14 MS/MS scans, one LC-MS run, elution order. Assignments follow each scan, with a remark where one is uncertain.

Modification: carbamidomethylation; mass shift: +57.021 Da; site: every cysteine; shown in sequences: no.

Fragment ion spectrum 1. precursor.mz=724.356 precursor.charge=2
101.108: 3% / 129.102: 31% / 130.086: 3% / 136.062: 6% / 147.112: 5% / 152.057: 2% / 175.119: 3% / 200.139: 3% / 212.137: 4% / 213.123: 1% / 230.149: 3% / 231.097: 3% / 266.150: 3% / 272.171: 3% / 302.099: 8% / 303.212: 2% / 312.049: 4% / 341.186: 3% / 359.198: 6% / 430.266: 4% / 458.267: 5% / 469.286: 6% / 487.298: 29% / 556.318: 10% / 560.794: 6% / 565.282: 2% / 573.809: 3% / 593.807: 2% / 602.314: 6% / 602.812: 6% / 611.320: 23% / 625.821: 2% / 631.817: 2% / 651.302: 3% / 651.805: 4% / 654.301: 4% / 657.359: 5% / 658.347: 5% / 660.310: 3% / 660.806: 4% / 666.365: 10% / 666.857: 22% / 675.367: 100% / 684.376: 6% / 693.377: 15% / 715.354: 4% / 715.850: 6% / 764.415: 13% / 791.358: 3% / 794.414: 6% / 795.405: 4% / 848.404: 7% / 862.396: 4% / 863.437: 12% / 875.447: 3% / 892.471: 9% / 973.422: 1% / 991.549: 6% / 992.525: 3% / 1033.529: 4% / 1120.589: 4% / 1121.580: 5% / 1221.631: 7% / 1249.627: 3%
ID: KTEVQAHS[Phospho]PSRK 98%
Chemical formula: C57H99N20O22P | Theoretical neutral mass: 1446.6980 Da | Stretches of unproven order: P9-S10
What each peak is:
a1 101.108
y1-H2O 129.102
y1-NH3 130.086
y1 147.112
b2-H2O 212.137
b2-NH3 213.123
b2 230.149
int(TE) 231.097
y2 303.212
b3-H2O 341.186
b3 359.198
a4 430.266
b4 458.267
y4-H2O 469.286
y4 487.298
y5-H3PO4 556.318
y10-H3PO4^2 560.794
b11-H3PO4^2 602.314
b11-H3PO4^2 iso1 602.812
y11-H3PO4^2 611.320
b11^2 651.302
y11-NH3^2 651.805
y5 654.301
b6 657.359
y11^2 660.310
y11^2 iso1 660.806
parent-H3PO4^2 675.367
y6-H3PO4 693.377
parent-H2O^2 715.354
parent-NH3^2 715.850
y7-H3PO4 764.415
y6 791.358
b7 794.414
y7 862.396
b8-H3PO4 863.437
y8-H3PO4 892.471
y8-NH3 973.422
y9-H3PO4 991.549
y10-H3PO4 1120.589
y11-H3PO4 1221.631

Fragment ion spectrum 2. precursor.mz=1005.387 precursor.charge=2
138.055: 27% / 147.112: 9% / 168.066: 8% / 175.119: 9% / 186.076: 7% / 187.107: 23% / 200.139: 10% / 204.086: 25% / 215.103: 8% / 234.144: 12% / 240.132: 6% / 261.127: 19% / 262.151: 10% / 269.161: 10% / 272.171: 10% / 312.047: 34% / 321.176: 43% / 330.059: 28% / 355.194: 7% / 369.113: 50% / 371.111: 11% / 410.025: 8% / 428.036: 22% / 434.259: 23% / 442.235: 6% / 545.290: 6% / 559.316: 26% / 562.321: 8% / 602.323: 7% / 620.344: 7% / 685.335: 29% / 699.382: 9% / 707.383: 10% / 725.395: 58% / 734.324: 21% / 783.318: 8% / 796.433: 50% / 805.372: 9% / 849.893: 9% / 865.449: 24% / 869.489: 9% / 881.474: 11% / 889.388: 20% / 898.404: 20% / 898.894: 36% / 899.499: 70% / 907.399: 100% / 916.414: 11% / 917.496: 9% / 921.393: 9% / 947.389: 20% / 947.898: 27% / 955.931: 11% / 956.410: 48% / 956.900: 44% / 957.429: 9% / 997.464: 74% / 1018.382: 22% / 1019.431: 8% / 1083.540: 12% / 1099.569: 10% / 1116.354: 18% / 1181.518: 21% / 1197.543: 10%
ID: DVDDGSGS[Phospho]PHS[Phospho]PHQLSSK 70%; DVDDGS[Phospho]GSPHS[Phospho]PHQLSSK 25%
The peaks do not settle the modification site.
What each peak is for the first candidate:
y1 147.112
a2 187.107
b2 215.103
y2 234.144
y3 321.176
y4 434.259
y5-NH3 545.290
y5 562.321
y6 699.382
y14-H3PO4^2 734.324
y14^2 783.318
y7 796.433
y8-H3PO4 865.449
y17-H3PO4^2 898.894
parent-H3PO4^2 956.410
y10-H3PO4 1099.569
b11-H3PO4 1116.354
y10 1197.543

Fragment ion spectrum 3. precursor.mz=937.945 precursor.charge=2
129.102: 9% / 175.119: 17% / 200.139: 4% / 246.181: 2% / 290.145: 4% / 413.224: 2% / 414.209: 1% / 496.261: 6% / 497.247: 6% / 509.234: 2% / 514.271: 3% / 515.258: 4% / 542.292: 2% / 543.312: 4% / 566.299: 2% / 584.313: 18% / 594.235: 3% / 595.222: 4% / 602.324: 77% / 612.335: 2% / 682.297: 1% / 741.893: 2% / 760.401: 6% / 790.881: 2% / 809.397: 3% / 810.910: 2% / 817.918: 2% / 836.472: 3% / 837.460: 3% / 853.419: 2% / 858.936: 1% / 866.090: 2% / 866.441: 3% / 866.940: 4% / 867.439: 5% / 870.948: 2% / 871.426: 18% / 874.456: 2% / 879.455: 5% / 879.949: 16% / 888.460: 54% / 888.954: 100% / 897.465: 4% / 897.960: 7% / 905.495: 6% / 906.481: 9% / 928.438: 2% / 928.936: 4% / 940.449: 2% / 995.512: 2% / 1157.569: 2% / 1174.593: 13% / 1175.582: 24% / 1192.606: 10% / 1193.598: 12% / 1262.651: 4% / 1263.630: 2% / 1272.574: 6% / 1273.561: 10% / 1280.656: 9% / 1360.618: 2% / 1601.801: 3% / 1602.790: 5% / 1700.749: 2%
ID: GNTNKFYMLDSRSADR 90%
Chemical formula: C78H123N25O27S | Theoretical neutral mass: 1873.8741 Da | Stretches of unproven order: G1-T3, N4-K5, F6-A14
What each peak is:
y1 175.119
y2 290.145
b5-H2O 497.247
b5 515.258
parent-H2O^2 928.936
y11 1360.618
y13 1602.790
b15 1700.749

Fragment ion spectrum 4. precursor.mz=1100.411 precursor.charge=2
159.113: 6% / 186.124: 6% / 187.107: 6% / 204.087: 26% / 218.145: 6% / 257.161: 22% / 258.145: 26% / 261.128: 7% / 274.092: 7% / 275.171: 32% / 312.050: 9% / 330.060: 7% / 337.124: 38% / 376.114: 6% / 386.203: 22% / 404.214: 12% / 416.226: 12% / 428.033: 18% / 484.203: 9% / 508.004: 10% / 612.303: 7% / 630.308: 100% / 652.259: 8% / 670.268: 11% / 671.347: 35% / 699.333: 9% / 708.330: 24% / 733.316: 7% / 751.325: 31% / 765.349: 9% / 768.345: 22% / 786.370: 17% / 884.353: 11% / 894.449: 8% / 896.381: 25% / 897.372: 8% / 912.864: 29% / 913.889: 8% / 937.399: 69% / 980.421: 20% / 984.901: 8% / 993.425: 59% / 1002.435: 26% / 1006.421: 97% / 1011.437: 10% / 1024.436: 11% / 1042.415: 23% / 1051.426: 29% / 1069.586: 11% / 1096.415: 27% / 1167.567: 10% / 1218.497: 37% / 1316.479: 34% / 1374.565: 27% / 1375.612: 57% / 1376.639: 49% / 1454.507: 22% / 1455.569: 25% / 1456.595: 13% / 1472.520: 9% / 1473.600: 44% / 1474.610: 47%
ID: SVYSDRGGDS[Phospho]PDSS[Phospho]PEEQK 95%
Chemical formula: C82H128N24O43P2 | Theoretical neutral mass: 2198.8042 Da | Stretches of unproven order: S1-V2, Y3-R6, G8-D9, P11-D12, S13-S14, P15-E16, Q18-K19
What each peak is:
a2 159.113
b2 187.107
y2-H2O 257.161
y2-NH3 258.145
y2 275.171
y3-H2O 386.203
y3 404.214
int(PEEQ) 484.203
y5-H2O 612.303
y5 630.308
y6-H3PO4 699.333
b6 708.330
b7 765.349
b9 937.399
b10-H3PO4 1006.421
parent-H3PO4^2 1051.426
y9 1096.415
b12-H3PO4 1218.497
b12 1316.479
b14-H3PO4 1472.520

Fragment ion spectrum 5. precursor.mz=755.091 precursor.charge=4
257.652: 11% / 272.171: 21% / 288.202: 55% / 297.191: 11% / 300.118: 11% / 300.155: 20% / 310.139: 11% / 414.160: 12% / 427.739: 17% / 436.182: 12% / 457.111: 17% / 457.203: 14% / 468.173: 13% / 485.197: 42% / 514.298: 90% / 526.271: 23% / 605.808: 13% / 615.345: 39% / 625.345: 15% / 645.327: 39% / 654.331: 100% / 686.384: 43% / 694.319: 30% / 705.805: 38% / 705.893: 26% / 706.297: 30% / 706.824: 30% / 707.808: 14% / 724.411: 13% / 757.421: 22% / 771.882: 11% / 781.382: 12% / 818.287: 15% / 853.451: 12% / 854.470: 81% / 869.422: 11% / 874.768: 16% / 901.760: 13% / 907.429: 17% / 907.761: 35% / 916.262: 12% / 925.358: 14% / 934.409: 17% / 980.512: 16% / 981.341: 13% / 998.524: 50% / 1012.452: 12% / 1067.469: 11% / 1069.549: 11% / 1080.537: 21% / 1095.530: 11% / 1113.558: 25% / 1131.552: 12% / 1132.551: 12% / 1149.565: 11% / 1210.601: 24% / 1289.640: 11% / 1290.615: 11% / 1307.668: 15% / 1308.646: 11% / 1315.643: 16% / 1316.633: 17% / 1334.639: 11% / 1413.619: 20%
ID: AQPSDNAPAKGNKS[Phospho]PS[Phospho]PPDGSPAATPEIR 60%; AQPS[Phospho]DNAPAKGNKS[Phospho]PSPPDGSPAATPEIR 15%; AQPS[Phospho]DNAPAKGNKSPS[Phospho]PPDGSPAATPEIR 15%
The peaks do not settle the modification site.
What each peak is for the first candidate:
y4^2 257.652
y2 288.202
int(PAK) 297.191
int(PSD) 300.118
int(PPD) 310.139
int(PSDN) 414.160
y8^2 427.739
int(PSDNA) 485.197
y4 514.298
y12^2 605.808
y5 615.345
y13-H2O^2 645.327
y13^2 654.331
y6 686.384
y7 757.421
y8 854.470
y10-H2O 980.512
y10 998.524
y11-H2O 1095.530
y11 1113.558
y12 1210.601
y13-H2O 1289.640
y13 1307.668
b28-NH3^2 1413.619

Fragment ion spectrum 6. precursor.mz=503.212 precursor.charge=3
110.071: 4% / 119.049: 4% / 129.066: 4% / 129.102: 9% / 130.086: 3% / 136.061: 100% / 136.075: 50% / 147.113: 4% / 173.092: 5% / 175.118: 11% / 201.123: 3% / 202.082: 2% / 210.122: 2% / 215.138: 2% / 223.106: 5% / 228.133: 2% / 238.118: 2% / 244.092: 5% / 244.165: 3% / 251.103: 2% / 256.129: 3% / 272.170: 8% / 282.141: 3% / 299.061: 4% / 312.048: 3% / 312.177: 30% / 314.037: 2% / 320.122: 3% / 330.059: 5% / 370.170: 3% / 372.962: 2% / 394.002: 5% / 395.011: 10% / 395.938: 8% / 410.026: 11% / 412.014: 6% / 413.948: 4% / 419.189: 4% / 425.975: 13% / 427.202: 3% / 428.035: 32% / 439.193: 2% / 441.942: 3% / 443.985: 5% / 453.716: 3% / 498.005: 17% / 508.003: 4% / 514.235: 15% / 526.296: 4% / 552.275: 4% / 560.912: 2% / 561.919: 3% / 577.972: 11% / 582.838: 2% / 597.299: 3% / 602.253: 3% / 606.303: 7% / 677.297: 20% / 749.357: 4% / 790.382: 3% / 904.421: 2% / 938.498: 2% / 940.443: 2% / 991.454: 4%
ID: YSS[Phospho]VSNIYSDHR 90%; YS[Phospho]SVSNIYSDHR 10%
The peaks do not settle the modification site.
Chemical formula: C61H91N18O25P | Theoretical neutral mass: 1506.6140 Da | Stretches of unproven order: Y1-S2, S3-V4
What each peak is for the first candidate:
immonium H 110.071
immonium Y 136.075
y1 175.118
a2 223.106
b2 251.103
y2 312.177
b3-H3PO4 320.122
b4-H3PO4 419.189
y3 427.202
y4 514.235
y5 677.297
y6 790.382
y7 904.421
y8 991.454

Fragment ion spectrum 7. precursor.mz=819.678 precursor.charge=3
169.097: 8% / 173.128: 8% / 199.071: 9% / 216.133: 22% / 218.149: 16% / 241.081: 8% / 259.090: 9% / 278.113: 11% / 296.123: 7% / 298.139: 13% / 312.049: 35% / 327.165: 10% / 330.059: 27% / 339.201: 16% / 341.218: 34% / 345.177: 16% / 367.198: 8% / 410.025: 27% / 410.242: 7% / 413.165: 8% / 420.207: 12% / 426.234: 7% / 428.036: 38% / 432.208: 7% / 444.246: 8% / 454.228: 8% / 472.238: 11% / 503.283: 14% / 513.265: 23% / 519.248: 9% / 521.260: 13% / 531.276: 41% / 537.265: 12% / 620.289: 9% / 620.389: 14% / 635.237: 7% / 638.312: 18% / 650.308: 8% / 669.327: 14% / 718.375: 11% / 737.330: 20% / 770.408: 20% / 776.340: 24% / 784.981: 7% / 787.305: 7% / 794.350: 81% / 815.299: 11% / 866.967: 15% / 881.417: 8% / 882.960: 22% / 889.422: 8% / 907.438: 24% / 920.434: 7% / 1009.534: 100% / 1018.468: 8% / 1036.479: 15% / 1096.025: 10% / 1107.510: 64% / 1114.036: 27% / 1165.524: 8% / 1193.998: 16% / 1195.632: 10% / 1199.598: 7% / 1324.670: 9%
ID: ES[Phospho]PLQTPAEDGSEELGSETSDAK 70%; ESPLQT[Phospho]PAEDGSEELGSETSDAK 25%
The peaks do not settle the modification site.
What each peak is for the first candidate:
b2-H3PO4 199.071
y2 218.149
b3-H3PO4 296.123
int(PAE) 298.139
int(QTP) 327.165
int(PLQ) 339.201
int(PAED) 413.165
y4 420.207
y9^2 454.228
y5 521.260
b5-H3PO4 537.265
b5 635.237
b6-H3PO4 638.312
y6 650.308
y7 737.330
y8-H2O 776.340
y8 794.350
y9-H2O 889.422
y9 907.438
y10-H2O 1018.468
y10 1036.479
b11-H3PO4 1107.510
y11 1165.524

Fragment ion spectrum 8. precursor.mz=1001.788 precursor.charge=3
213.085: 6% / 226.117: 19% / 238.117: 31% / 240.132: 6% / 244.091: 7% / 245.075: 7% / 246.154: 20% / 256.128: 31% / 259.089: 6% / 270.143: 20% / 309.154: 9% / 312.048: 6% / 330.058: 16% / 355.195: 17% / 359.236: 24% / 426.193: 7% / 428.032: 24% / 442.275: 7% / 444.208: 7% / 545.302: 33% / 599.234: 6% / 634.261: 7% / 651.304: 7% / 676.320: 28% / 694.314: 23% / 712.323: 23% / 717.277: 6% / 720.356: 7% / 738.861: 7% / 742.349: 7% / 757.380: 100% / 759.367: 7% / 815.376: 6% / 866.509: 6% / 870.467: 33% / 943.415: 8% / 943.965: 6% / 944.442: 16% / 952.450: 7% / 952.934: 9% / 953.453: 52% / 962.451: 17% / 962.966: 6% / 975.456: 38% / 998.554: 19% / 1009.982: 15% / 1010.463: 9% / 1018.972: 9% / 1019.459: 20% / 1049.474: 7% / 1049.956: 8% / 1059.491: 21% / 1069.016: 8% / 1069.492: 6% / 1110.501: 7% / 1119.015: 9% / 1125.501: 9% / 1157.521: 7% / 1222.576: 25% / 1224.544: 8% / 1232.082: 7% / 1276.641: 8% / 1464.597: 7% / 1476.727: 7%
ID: LSSSSPGATVS[Phospho]PSSSDAEYDKLPDADLAR 35%; LSSSS[Phospho]PGATVSPSSSDAEYDKLPDADLAR 25%; LSSSSPGAT[Phospho]VSPSSSDAEYDKLPDADLAR 10%; LS[Phospho]SSSPGATVSPSSSDAEYDKLPDADLAR 5%
The peaks do not settle the modification site.
What each peak is for the first candidate:
int(PD) 213.085
int(PGA) 226.117
y2 246.154
b3-H2O 270.143
y3 359.236
b5-H2O 444.208
y5 545.302
y13^2 738.861
y7 757.380
y8 870.467
y18^2 975.456
y9 998.554
y19-H2O^2 1049.956
y20-H3PO4^2 1059.491
y24-H3PO4^2 1222.576
y11 1276.641
y13 1476.727

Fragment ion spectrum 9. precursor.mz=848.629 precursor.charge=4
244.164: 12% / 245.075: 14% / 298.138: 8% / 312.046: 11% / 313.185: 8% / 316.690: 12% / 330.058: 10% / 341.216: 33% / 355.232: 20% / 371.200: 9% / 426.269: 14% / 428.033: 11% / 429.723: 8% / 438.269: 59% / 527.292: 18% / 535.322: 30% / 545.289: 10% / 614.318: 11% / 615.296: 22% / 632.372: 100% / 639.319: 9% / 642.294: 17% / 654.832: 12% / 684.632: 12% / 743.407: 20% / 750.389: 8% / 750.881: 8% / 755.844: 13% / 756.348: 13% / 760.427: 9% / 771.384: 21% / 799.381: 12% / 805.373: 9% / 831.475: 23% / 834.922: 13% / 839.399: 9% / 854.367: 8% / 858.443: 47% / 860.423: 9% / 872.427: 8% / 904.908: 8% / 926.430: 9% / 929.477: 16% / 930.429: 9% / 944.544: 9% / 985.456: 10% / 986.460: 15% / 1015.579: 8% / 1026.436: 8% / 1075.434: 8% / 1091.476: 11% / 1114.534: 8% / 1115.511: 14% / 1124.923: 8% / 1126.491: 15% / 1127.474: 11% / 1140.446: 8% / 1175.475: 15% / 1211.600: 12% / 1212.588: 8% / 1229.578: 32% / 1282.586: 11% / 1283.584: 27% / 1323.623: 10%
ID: RVDEFPVRDDPS[Phospho]DVT[Phospho]DEDEALAQPPPPPK 99%
Chemical formula: C140H217N37O57P2 | Theoretical neutral mass: 3390.4694 Da | Stretches of unproven order: R1-D3, E4-D10, P11-V14, T15-E19, P28-K29
What each peak is:
y2 244.164
int(DE) 245.075
int(LAQ) 313.185
y6^2 316.690
y3 341.216
b3 371.200
y4 438.269
y5 535.322
b10^2 615.296
y6 632.372
y7-NH3 743.407
b13-H3PO4^2 755.844
b13-H3PO4^2 iso1 756.348
y7 760.427
b14-H3PO4^2 805.373
y8 831.475
b14^2 854.367
y9 944.544
y10 1015.579
b18-H3PO4^2 1075.434
b20-H3PO4^2 1175.475
b10 1229.578

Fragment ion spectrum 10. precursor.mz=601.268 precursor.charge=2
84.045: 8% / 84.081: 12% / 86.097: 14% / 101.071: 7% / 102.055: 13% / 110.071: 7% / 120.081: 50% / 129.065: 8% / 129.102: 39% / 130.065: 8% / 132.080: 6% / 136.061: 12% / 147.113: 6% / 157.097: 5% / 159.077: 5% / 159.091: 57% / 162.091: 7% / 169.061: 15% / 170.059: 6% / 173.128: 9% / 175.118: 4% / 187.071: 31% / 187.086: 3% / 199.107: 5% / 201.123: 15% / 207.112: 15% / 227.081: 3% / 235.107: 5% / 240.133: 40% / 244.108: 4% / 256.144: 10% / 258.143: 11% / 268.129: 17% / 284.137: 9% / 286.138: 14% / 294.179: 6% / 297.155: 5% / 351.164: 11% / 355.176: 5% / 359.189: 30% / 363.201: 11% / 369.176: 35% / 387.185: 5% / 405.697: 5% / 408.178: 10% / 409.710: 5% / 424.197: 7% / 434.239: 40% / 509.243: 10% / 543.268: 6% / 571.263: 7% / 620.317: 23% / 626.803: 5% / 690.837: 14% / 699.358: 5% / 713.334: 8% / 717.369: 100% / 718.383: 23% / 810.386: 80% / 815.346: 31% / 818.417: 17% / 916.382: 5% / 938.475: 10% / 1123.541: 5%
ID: EGVTPWAS[Phospho]FK 99%
Chemical formula: C53H77N12O18P | Theoretical neutral mass: 1200.5216 Da | Stretches of unproven order: E1-G2, P5-S8
What each peak is:
immonium E-H2O 84.045
immonium K-NH3 84.081
a1 102.055
immonium F 120.081
y1-H2O 129.102
y1 147.113
int(GV) 157.097
a2 159.077
immonium W 159.091
b2-H2O 169.061
int(VT-CO) 173.128
b2 187.071
int(TP) 199.107
int(VT) 201.123
int(PW-CO) 256.144
a3 258.143
b3-H2O 268.129
int(PW) 284.137
b3 286.138
y2 294.179
int(PWA) 355.176
y6-H3PO4^2 359.189
y3-H3PO4 363.201
b4-H2O 369.176
b4 387.185
y6^2 408.178
y7-H3PO4^2 409.710
y4-H3PO4 434.239
y5-H3PO4 620.317
y6-H3PO4 717.369
b8-H3PO4 810.386
y6 815.346
y7-H3PO4 818.417
y7 916.382

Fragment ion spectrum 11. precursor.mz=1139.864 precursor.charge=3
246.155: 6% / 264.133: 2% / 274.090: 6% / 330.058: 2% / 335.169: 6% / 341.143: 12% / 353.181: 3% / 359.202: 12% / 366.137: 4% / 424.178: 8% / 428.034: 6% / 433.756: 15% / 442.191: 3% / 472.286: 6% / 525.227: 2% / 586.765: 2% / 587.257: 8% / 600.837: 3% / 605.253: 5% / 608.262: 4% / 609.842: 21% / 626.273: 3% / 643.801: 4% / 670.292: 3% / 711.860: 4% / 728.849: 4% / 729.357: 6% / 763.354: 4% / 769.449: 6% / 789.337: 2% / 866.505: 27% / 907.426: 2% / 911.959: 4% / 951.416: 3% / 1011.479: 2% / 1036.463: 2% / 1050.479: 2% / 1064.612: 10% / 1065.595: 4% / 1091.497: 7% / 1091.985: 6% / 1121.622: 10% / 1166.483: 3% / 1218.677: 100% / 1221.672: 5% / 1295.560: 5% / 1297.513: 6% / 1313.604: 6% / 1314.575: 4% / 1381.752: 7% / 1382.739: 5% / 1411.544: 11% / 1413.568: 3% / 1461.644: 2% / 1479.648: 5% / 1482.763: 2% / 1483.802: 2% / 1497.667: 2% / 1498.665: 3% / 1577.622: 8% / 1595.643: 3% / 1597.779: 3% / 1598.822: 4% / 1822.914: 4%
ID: TSSDS[Phospho]ALHTSVMNPSPQDTYPGPTPPSILPSR 20%; T[Phospho]SSDSALHTSVMNPSPQDTYPGPTPPSILPSR 20%; TSS[Phospho]DSALHTSVMNPSPQDTYPGPTPPSILPSR 15%; TS[Phospho]SDSALHTSVMNPSPQDTYPGPTPPSILPSR 15%
The peaks do not settle the modification site.
What each peak is for the first candidate:
int(PQD) 341.143
int(PGPT) 353.181
y3 359.202
y8^2 433.756
int(PQDT) 442.191
y4 472.286
int(PSPQD) 525.227
y12-H2O^2 600.837
int(PQDTY) 605.253
y12^2 609.842
int(PSPQDT) 626.273
y7 769.449
y8 866.505
y17^2 911.959
y10 1064.612
y11 1121.622
b11 1166.483
y12 1218.677
b12 1297.513
y13 1381.752
b13 1411.544
y14 1482.763
b15-H3PO4 1497.667
b15-H3PO4 iso1 1498.665
b15-H2O 1577.622
b15 1595.643
y17 1822.914

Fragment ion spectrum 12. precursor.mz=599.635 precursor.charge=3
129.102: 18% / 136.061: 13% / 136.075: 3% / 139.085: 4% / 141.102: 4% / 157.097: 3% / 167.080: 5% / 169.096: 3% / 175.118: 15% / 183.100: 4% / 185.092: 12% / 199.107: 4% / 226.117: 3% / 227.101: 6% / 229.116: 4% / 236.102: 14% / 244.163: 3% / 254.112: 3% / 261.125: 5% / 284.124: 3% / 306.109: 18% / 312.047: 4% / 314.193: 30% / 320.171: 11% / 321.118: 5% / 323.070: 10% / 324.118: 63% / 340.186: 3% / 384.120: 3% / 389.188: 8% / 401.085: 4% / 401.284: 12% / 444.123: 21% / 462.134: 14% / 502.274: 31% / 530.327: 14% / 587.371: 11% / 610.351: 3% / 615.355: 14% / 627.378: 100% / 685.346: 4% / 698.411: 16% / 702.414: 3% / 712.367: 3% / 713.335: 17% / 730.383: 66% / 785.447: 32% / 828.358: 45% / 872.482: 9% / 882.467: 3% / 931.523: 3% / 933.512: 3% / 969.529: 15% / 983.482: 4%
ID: RYS[Phospho]LIDPSSAPELLR 99%
Chemical formula: C76H126N21O27P | Theoretical neutral mass: 1795.8870 Da | Stretches of unproven order: R1-Y2, S3-I5
What each peak is:
immonium Y 136.075
int(AP-CO) 141.102
int(PS-CO) 157.097
int(PS-H2O) 167.080
int(AP) 169.096
y1 175.118
int(PS) 185.092
int(PE-CO) 199.107
int(PE) 227.101
int(ID) 229.116
y5^2 314.193
b2 320.171
int(PEL) 340.186
b3-H3PO4 389.188
y3 401.284
b4-H3PO4 502.274
y4 530.327
y5-NH3 610.351
b5-H3PO4 615.355
y5 627.378
y6 698.411
b5 713.335
b6-H3PO4 730.383
y7 785.447
b6 828.358
y8 872.482
y9 969.529

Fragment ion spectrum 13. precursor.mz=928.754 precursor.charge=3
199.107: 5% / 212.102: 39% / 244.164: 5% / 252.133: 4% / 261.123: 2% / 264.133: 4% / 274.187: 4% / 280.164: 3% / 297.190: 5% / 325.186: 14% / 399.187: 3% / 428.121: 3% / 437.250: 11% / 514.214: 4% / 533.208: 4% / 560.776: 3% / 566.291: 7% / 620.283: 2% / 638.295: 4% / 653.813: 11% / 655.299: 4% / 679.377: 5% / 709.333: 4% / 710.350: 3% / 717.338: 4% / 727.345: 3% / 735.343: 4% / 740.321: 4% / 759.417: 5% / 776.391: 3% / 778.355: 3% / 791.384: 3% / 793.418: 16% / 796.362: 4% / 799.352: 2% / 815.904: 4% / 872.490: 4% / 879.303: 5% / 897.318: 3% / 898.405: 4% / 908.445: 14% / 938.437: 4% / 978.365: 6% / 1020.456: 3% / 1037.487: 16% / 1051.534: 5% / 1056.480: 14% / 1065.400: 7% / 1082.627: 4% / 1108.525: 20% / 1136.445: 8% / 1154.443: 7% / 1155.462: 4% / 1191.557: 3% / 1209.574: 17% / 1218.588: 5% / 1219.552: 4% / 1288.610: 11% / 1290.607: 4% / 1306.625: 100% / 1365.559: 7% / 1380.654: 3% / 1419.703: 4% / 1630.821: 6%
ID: YPS[Phospho]PPMGSVSAPNLPTAEDNLEYVR 99%
Chemical formula: C119H183N30O43PS | Theoretical neutral mass: 2783.2514 Da | Stretches of unproven order: Y1-P2, P4-S8, V9-A11, P12-N13, V24-R25
What each peak is:
int(PT) 199.107
int(PN) 212.102
b2 261.123
y2 274.187
int(PNL) 325.186
int(PTAE) 399.187
b3 428.121
y3 437.250
int(PTAED) 514.214
y4 566.291
y11^2 653.813
y5 679.377
y6-NH3 776.391
y6 793.418
y14^2 815.904
b8-H2O 879.303
b8 897.318
b9-H3PO4 898.405
y7 908.445
y8-NH3 1020.456
y8 1037.487
b11-H3PO4 1056.480
b10-H2O 1065.400
y9 1108.525
b11-H2O 1136.445
y10-H2O 1191.557
y10 1209.574
y11-H2O 1288.610
y11 1306.625
b13 1365.559
b14-H3PO4 1380.654
y12 1419.703

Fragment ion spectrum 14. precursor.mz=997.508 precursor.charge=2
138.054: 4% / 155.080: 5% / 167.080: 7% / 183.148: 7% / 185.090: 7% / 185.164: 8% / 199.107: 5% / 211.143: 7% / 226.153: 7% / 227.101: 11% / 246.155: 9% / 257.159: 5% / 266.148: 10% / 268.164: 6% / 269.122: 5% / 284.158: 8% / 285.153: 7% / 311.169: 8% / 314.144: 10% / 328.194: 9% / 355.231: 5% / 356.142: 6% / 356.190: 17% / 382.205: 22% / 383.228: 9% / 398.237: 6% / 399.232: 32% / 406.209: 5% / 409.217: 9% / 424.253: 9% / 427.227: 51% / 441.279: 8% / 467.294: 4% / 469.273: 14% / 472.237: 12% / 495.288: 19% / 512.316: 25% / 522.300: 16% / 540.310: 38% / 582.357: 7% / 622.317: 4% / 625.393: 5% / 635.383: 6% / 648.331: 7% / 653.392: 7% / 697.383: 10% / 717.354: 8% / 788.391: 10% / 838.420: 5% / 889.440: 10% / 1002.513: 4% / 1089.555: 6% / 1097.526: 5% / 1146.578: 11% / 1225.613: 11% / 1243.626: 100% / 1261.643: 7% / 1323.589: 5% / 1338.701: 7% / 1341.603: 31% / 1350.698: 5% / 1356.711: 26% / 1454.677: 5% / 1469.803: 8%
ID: AAGGGLILPGSLTAS[Phospho]LECVK 98%
Chemical formula: C83H145N22O30PS | Theoretical neutral mass: 1992.9955 Da | Protein's organism: Macaca mulatta | Stretches of unproven order: A1-G5, P9-S15, L16-E17, C18-K20
What each peak is:
int(PG) 155.080
int(LP-CO) 183.148
int(LP) 211.143
int(LPG) 268.164
int(GGGL) 285.153
b5 314.144
a6 399.232
y3 406.209
b6-H2O 409.217
b6 427.227
a7 512.316
b7-H2O 522.300
b7 540.310
y12-H3PO4^2 622.317
b8-H2O 635.383
y5 648.331
b8 653.392
y6-H3PO4 717.354
y7-H3PO4 788.391
y8-H3PO4 889.440
y9-H3PO4 1002.513
y10-H3PO4 1089.555
y11-H3PO4 1146.578
y12-H3PO4 1243.626
y12-H2O 1323.589
y12 1341.603
y13-H3PO4 1356.711
y13 1454.677
y14-H3PO4 1469.803

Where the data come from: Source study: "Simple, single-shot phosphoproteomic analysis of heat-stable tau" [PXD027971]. The study's record names Macaca mulatta and Rattus norvegicus. The sample: material: dorsolateral prefrontal cortex; time: 28.6 years of age; age group: aged; extract: heat-stable fraction, TiO2 phosphopeptide enrichment. Digested with trypsin. Spectra from Q Exactive.